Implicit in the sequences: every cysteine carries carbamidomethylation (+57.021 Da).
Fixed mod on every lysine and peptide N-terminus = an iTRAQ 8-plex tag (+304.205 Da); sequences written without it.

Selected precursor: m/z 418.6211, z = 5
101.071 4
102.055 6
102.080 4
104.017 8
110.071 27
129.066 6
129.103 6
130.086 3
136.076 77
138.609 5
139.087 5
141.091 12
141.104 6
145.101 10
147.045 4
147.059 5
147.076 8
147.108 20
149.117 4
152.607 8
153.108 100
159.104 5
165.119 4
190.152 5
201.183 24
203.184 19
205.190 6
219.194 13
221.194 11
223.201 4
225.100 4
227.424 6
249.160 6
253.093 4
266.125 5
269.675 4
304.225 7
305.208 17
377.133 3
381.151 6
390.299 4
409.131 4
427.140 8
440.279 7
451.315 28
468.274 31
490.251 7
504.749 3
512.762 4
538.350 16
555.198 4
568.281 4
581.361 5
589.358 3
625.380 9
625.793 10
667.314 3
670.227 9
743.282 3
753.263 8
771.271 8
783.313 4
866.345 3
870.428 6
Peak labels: none made
Hits: not identified

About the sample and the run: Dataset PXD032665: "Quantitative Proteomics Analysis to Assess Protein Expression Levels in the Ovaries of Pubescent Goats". In terms of species, the sample is from Capra hircus. Recorded for this sample: strain: Anhui white goat; material: ovary; itraq mix: prepubertal and pubertal ovaries. For digestion, trypsin was used. For these measurements the instrument was Q Exactive HF.